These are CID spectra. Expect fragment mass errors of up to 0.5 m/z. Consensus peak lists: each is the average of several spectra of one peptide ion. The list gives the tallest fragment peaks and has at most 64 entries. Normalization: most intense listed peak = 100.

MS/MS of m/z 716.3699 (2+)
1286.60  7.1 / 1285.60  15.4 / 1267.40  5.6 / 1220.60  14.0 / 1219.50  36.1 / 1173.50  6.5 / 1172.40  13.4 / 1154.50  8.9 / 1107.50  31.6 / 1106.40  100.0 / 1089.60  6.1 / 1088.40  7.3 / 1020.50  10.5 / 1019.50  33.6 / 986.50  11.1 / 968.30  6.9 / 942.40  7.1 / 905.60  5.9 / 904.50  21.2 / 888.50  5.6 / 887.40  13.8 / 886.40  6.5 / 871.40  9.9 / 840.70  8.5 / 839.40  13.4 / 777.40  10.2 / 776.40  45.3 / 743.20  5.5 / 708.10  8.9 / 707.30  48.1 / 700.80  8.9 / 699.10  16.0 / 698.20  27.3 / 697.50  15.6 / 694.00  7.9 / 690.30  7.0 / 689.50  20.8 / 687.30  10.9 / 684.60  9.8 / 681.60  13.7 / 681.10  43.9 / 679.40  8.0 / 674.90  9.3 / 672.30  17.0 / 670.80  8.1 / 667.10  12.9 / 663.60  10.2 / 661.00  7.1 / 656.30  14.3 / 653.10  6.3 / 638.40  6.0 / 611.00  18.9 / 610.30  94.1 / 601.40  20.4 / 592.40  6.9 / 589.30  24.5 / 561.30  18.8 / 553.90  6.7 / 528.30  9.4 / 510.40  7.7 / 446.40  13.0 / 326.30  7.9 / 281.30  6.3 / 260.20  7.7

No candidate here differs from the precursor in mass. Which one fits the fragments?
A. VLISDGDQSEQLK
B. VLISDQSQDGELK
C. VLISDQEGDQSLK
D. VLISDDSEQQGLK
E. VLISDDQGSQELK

Option B: VLISDQSQDGELK. Tally of matched b and y ions: 14 for A, 21 for B, 15 for C, 13 for D and 14 for E.

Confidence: very strong
Fragment matches: 260.20 is y2, 326.30 is b3, 446.40 is y4, 528.30 is b5, 553.90 is y10++, 561.30 is y5, 610.30 is y11++, 638.40 is b6-H2O, 656.30 is b6, 667.10 is y12++, 672.30 is y6-NH3, 689.50 is y6, 707.30 is p-H2O++, 743.20 is b7, 776.40 is y7, 777.40 is y7 M+1, 871.40 is b8, 886.40 is y8-H2O, 887.40 is y8-NH3, 888.50 is y8-NH3 M+1, 904.50 is y8, 905.60 is y8 M+1, 968.30 is b9-H2O, 986.50 is b9, 1019.50 is y9, 1020.50 is y9 M+1, 1088.40 is y10-H2O, 1106.40 is y10, 1107.50 is y10 M+1, 1154.50 is b11-H2O, 1172.40 is b11, 1173.50 is b11 M+1, 1219.50 is y11, 1220.60 is y11 M+1, 1285.60 is b12, 1286.60 is b12 M+1